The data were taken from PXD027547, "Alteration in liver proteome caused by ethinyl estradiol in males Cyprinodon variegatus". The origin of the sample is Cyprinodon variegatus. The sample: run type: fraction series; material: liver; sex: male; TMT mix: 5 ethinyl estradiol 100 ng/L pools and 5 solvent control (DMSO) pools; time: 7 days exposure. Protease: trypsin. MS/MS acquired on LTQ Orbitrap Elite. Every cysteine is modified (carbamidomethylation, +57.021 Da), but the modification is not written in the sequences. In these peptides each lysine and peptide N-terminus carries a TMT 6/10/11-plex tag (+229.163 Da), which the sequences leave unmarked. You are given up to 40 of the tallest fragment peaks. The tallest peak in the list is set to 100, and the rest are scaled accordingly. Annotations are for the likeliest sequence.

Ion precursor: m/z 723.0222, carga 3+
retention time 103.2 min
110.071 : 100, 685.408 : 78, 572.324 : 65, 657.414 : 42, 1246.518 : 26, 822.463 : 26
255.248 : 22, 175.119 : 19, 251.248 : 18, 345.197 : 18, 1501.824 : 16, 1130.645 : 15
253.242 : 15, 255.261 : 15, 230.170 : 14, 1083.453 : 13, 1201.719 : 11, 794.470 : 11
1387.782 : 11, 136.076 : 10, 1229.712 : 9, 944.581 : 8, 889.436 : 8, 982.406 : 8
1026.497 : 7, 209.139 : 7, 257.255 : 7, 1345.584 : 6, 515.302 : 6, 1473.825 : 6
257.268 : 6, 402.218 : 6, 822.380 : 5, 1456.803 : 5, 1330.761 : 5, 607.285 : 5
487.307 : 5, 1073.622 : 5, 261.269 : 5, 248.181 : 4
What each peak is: 110.071 = imm. H, 685.408 = b5, 572.324 = b4, 657.414 = a5, 1246.518 = y10, 822.463 = b6, 175.119 = y1, 345.197 = b1, 230.170 = tag ion, 1083.453 = y9, 794.470 = a6, 136.076 = imm. Y, 982.406 = y8, 1345.584 = y11, 515.302 = b3, 402.218 = b2, 822.380 = y7, 607.285 = y5, 487.307 = a3
Assignment: N(+0.98)GIGIHVYTCNTSMVDR (99%)
Cleavages seen: 12 of 16 | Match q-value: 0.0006 | Protein match: Homogentisate 1,2-dioxygenase (A0A3Q2CKA6) | Protein positions: 129-145 | Observed mass: 2166.045 Da